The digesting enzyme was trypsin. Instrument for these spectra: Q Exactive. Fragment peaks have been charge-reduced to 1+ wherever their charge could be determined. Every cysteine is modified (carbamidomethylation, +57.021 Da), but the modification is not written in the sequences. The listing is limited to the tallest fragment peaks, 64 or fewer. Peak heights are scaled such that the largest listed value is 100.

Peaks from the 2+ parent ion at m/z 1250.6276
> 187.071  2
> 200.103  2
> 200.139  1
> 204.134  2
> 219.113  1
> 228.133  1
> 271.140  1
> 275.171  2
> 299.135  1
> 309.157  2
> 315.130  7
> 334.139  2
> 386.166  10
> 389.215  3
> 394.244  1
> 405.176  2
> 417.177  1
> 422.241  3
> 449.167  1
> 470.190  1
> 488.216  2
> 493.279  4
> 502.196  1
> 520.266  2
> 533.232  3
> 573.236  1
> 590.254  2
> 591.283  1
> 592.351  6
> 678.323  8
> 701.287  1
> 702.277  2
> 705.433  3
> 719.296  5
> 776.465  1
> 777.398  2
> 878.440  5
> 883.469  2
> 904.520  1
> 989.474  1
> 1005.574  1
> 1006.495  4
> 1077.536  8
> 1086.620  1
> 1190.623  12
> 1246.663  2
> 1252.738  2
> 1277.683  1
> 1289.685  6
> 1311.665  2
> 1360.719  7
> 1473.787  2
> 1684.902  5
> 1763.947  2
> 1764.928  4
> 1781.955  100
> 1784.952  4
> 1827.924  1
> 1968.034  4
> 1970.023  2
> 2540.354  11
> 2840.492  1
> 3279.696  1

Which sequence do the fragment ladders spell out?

A precursor at m/z 1250.6276 with charge 2+ means a neutral mass of 2499.241 Da.

Starting from water plus a proton (19.018), the y series reads from the C-terminus:
y2 204.134: +185.116 = a gap (could be G + K, in either order)
y3 275.171: +71.037 = A
y4 389.215: +114.044 = N
y6 591.283: +202.068 = a gap (could be A + M, or D + S, in either order)
y7 678.323: +87.040 = S
y8 777.398: +99.075 = V
y9 878.440: +101.042 = T
y10 1006.495: +128.055 = Q
y11 1077.536: +71.041 = A
y12 1190.623: +113.087 = L/I
y13 1289.685: +99.062 = V
y14 1360.719: +71.034 = A
y15 1473.787: +113.068 = L/I
y17 1684.902: +211.115 = a gap (could be N + P, in either order)
y18 1781.955: +97.053 = P
y ion 1968.034: +186.079 = a gap (could be W, or A + D, or E + G, in either order)
From the final y ion to the whole peptide (MH+): 532.21 = an open gap

Here is the b series, read from the N-terminus and starting from a proton (1.007):
b ion 187.071: +186.064 = a gap (could be W, or A + D, or E + G, in either order)
b ion 315.130: +128.059 = Q
b ion 386.166: +71.036 = A
b ion 533.232: +147.066 = F
b ion 590.254: +57.022 = G
b ion 719.296: +129.042 = E

From these steps alone: <186.064>QAFGEP<211.115>LAVLAQTVS<202.068>NA<185.116>. Leu and Ile weigh the same, so both are written L.

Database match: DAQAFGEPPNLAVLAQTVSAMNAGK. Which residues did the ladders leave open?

DA accounts for the 186.064 gap (calc. 186.064).
PN accounts for the 211.115 gap (calc. 211.096).
AM accounts for the 202.068 gap (calc. 202.078).
GK accounts for the 185.116 gap (calc. 185.116).
Peptide mass: 2499.243 Da (calculated).

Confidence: 0.99
Matched peaks:
m/z 187.071: b2
m/z 200.103: int AQ
m/z 200.139: int NL-CO
m/z 204.134: y2
m/z 219.113: int AF
m/z 228.133: int NL
m/z 271.140: int AQA
m/z 275.171: y3
m/z 309.157: int PPN
m/z 315.130: b3
m/z 334.139: int FGE
m/z 386.166: b4
m/z 389.215: y4
m/z 405.176: int AFGE
m/z 422.241: int PPNL
m/z 493.279: int PPNLA
m/z 533.232: b5
m/z 573.236: b6-NH3
m/z 590.254: b6
m/z 591.283: y6
m/z 678.323: y7
m/z 701.287: b7-H2O
m/z 702.277: b7-NH3
m/z 719.296: b7
m/z 777.398: y8
m/z 878.440: y9
m/z 989.474: y10-NH3
m/z 1006.495: y10
m/z 1077.536: y11
m/z 1190.623: y12
m/z 1289.685: y13
m/z 1360.719: y14
m/z 1473.787: y15
m/z 1684.902: y17
m/z 1763.947: y18-H2O
m/z 1764.928: y18-NH3
m/z 1781.955: y18
m/z 1968.034: y20